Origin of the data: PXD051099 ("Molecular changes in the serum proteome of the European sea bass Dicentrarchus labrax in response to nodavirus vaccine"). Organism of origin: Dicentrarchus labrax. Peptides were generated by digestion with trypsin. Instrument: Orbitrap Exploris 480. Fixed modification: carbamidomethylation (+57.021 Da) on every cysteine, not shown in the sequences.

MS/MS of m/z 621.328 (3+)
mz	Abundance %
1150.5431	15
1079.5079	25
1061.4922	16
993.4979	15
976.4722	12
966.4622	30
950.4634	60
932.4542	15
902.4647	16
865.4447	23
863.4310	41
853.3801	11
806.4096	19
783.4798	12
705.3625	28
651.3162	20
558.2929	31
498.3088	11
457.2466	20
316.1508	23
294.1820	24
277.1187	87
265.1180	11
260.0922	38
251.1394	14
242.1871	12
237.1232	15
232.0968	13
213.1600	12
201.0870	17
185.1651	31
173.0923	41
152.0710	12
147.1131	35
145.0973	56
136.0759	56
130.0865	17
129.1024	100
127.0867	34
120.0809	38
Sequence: LKQQITAESGTFTYFK
Certainty: secure
Formula: C86H132N20O26; Theoretical neutral mass: 1860.9622 Da; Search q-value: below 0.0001; Protein match: Vitellogenin domain-containing protein (apobb.1, A0A8C4GX89); Position in protein: 2792-2807; Taxon: Dicentrarchus labrax; Precursor neutral mass: 1860.962 Da; Residues the ladder does not order: L1-K2, I5-T6
Fragment annotation:
y1: 147.1131
y2: 294.1820
y3: 457.2466
y4: 558.2929
y5: 705.3625
y6: 806.4096
y7: 863.4310
y8: 950.4634
y9: 1079.5079
y10: 1150.5431
b2: 242.1871
b4: 498.3088
b7: 783.4798
y1-H2O: 129.1024
y1-NH3: 130.0865
y8-H2O: 932.4542
y9-H2O: 1061.4922
int TA-CO: 145.0973
int TA: 173.0923
int AE: 201.0870
int TY-CO: 237.1232
int TY: 265.1180
F immonium: 120.0809
Y immonium: 136.0759